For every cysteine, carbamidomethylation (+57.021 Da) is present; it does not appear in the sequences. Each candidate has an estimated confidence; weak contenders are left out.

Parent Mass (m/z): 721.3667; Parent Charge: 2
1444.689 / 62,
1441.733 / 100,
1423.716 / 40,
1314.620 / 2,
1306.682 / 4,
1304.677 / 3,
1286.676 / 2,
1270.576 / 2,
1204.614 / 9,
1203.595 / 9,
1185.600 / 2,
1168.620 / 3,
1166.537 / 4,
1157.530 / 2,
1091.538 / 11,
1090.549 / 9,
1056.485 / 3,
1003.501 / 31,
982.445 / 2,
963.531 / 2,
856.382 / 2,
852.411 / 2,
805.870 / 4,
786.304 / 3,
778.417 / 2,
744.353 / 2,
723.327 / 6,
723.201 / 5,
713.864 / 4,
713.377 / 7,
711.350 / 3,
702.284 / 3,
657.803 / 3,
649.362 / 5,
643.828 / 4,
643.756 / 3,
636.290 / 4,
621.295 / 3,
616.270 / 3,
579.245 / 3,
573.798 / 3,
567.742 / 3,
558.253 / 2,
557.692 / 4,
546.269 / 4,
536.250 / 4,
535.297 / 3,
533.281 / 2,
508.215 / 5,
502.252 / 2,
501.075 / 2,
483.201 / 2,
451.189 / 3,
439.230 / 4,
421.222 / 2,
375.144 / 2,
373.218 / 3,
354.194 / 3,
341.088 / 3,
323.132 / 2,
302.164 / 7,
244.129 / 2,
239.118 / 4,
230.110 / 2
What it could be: {"HTLSPEETSSVVR": "90%"}
Monoisotopic mass: 1440.7209 Da
Error: -1.4 ppm
Backbone bonds with an ion: 5 of 12
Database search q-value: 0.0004
Neutral mass: 1440.719 Da
Stretches of unproven order: P5-S9, S10-R13
Peaks accounted for: 239.118 -> b2; 421.222 -> b4-H2O; 439.230 -> b4; 502.252 -> y9++; 643.828 -> y12-H2O++; 982.445 -> b9; 1003.501 -> y9; 1090.549 -> y10; 1185.600 -> y11-H2O; 1286.676 -> y12-H2O; 1304.677 -> y12; 1441.733 -> precursor

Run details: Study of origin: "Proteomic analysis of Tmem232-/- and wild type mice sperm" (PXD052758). Sample origin: Mus musculus. Experimental condition: material: sperm from caudal epididymis; time: 8 weeks old; multiplexed genotypes: Tmem232 knockout and wild type. Protein cleavage by trypsin. Instrument | timsTOF Pro. Note that fragments of known charge are reported as if singly charged.